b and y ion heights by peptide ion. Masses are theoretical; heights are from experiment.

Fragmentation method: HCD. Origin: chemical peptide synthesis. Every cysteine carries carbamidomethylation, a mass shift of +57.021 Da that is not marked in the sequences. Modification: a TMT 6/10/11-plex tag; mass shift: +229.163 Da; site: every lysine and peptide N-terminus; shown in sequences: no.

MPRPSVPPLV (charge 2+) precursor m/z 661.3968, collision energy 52
118.086, 30 [y1]
231.170, 260 [y2]
328.223, 260 [y3]
361.211, 999 [b1]
399.728, 180 [b5++]
425.276, 340 [y4]
458.263, 50 [b2]
497.789, 40 [b7++]
614.365, 90 [b3]
711.417, 70 [b4]
798.449, 80 [b5]
897.518, 20 [b6]
961.583, 20 [y9]

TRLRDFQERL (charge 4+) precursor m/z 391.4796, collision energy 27
244.163, 67 [b2++]
288.203, 133 [y2]
291.182, 999 [b5+++]
382.891, 67 [b7+++]
417.246, 266 [y3]
425.905, 133 [b8+++]
509.803, 200 [b6++]
538.796, 67 [y8++]
692.373, 133 [y5]

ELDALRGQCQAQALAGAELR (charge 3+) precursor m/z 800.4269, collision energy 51
175.119, 709 [y1]
288.203, 529 [y2]
359.213, 470 [b1]
417.246, 30 [y3]
464.277, 30 [b6++]
472.297, 140 [b2]
488.283, 30 [y4]
545.304, 70 [y5]
556.817, 90 [b8++]
587.324, 999 [b3]
616.341, 80 [y6]
636.832, 50 [b9++]
658.361, 390 [b4]
700.861, 100 [b10++]
729.425, 40 [y7]
736.380, 80 [b11++]
736.867, 40 [y14++]
771.445, 110 [b5]
800.409, 90 [b12++]
835.928, 30 [b13++]
928.521, 30 [y9]
984.568, 20 [b7]
999.558, 30 [y10]
1056.539, 30 [b18++]
1287.647, 10 [y12]

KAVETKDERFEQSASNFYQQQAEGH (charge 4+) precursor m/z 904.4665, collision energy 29
156.077, 928 [y1]
213.098, 761 [y2]
342.141, 262 [y3]
379.270, 48 [b3++]
413.178, 309 [y4]
480.712, 48 [y8++]
487.308, 48 [b7+++]
541.237, 95 [y5]
582.356, 48 [b9+++]
669.295, 119 [y6]
674.393, 214 [b11+++]
717.079, 48 [b12+++]
730.458, 999 [b7++]
746.090, 71 [b13+++]
769.769, 166 [b14+++]
794.979, 71 [b8++]
797.354, 95 [y7]
798.779, 143 [b15+++]
836.794, 428 [b16+++]
885.816, 595 [b17+++]
910.430, 71 [y21+++]
940.171, 428 [b18+++]
960.417, 166 [y8]
982.857, 452 [b19+++]
1025.543, 214 [b20+++]
1068.229, 404 [b21+++]
1078.475, 309 [y18++]
1134.923, 500 [b23+++]
1153.930, 761 [b24+++]
1254.687, 48 [b16++]
1308.560, 71 [y11]

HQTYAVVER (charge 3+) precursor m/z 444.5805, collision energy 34
175.119, 480 [y1]
184.118, 90 [b1++]
248.147, 500 [b2++]
251.653, 40 [y4++]
298.671, 519 [b3++]
304.162, 140 [y2]
367.229, 749 [b1]
380.203, 100 [b4++]
403.230, 470 [y3]
415.722, 80 [b5++]
465.256, 50 [b6++]
495.288, 300 [b2]
502.298, 599 [y4]
573.336, 999 [y5]
579.311, 60 [b8++]
596.335, 320 [b3]
736.399, 470 [y6]
759.399, 70 [b4]
830.436, 40 [b5]
837.446, 110 [y7]